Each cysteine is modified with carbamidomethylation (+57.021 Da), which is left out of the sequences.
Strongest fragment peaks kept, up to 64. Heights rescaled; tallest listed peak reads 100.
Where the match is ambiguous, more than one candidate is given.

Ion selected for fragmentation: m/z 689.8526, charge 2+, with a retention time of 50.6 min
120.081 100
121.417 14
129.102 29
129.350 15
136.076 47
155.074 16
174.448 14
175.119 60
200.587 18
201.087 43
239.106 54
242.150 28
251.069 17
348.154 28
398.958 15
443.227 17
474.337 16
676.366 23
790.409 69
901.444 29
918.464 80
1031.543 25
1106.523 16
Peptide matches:
1. EAFLQNSSVLDR, probability 99%
Mods: none | Elemental formula: C59H95N17O21 | Calculated monoisotopic mass: 1377.6888 Da | Precursor error: +1.3 ppm | Explained intensity: 65% | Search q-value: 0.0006
Interpreted peaks:
imm(F)	120.081
y1	175.119
b2	201.087
internal-LQ	242.150
b3	348.154
b4-H2O	443.227
y6	676.366
y7	790.409
y8-NH3	901.444
y8	918.464
y9	1031.543

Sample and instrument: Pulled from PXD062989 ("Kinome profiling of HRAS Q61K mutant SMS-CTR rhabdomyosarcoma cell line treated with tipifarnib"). In terms of species, the sample is from Homo sapiens. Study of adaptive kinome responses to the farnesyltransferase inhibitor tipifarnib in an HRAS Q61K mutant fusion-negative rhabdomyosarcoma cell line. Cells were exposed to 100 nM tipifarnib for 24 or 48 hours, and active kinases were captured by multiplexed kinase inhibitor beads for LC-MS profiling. Experimental condition: strain: SMS-CTR; material: rhabdomyosarcoma cell line; genotype: HRAS Q61K mutant; extract: multiplexed kinase inhibitor bead enrichment. Cleaved with trypsin. MS/MS on Q Exactive HF, fragmentation by HCD.